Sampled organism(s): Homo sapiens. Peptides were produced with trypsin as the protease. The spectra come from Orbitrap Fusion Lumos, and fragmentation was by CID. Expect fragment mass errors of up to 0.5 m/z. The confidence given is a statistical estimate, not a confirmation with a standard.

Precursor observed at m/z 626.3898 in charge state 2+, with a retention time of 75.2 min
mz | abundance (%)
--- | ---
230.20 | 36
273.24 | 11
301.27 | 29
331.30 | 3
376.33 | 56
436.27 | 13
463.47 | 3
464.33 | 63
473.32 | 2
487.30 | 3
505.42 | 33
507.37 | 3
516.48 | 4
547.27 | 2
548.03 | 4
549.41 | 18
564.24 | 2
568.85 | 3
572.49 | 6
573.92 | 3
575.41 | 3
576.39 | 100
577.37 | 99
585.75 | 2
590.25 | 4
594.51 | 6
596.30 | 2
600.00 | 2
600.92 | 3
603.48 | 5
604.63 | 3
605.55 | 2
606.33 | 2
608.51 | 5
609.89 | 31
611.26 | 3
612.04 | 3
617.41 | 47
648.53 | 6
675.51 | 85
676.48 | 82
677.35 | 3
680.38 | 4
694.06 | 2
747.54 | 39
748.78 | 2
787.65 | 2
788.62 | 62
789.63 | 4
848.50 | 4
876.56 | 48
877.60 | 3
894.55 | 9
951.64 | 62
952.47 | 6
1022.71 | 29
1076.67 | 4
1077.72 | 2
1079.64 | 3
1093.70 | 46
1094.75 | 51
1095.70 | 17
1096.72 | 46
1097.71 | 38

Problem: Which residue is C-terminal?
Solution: Lysine (K).

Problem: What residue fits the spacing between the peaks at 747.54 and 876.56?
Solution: Gap of 129.02 observed, consistent with residue mass 129.04 for glutamate (E).

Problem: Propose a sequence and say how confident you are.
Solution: (+229.16)-AYLVAEK(+229.16), probability 99%

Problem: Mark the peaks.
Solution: 273.24 (a1), 301.27 (b1), 376.33 (y1), 436.27 (a2), 464.33 (b2), 487.30 (y2-H2O), 505.42 (y2), 549.41 (a3), 576.39 (y3), 617.41 (p-H2O²⁺), 648.53 (a4), 675.51 (y4), 747.54 (b5), 788.62 (y5), 789.63 (y5 13C), 876.56 (b6), 877.60 (b6 13C), 951.64 (y6), 952.47 (y6 13C)

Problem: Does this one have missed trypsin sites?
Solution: None present.